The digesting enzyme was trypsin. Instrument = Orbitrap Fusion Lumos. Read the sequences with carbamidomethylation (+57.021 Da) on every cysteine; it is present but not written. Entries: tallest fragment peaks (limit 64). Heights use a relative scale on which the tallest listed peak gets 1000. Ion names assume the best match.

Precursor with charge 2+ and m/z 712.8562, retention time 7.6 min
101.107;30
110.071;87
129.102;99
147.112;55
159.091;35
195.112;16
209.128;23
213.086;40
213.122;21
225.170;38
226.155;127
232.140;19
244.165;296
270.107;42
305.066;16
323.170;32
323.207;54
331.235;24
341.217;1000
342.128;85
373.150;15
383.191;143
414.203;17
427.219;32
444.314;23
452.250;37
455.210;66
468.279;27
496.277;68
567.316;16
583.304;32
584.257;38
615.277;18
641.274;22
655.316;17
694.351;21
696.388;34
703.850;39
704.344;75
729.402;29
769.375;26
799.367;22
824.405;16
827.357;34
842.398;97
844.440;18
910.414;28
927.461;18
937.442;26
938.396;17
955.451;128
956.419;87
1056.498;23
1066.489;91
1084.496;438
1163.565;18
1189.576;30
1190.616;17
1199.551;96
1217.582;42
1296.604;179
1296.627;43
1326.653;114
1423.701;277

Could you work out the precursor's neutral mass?
With 1.00728 as the proton mass, (m/z − 1.00728) × 2 = 1423.698 Da.

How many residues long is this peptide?
Residues: 12.

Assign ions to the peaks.
mz,ion
341.217,y3+
1084.496,b9+
244.165,y2+
1296.604,y11+
955.451,b8+
226.155,b2+
129.102,y1-H2O+
842.398,y7+
1199.551,y10+
1066.489,b9-H2O+
342.128,internal PDE
704.344,p-NH3++
455.210,internal PDEI
147.112,y1+
323.207,y3-H2O+
213.086,internal PD
703.850,p-H2O++
584.257,internal PDEIE
452.250,y4-H2O+
159.091,imm. W
323.170,b3-H2O+
583.304,b5+
101.107,a1+
769.375,b7+
937.442,b8-H2O+
1056.498,a9+
209.128,b2-NH3+
641.274,internal PDEIEG
694.351,b6-H2O+
927.461,a8+
824.405,y7-H2O+
195.112,internal PP
373.150,internal EGW

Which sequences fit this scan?
KPDEIEGWEPPK - 0.99

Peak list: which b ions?
b2, b5, b7, b8 and b9.

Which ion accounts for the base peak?
The identity of the m/z 341.217 peak is y3+: the last 3 residues (PPK), charge 1+.

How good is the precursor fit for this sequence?
The calculated m/z equals 712.8564; accordingly, the error equals -0.3 ppm.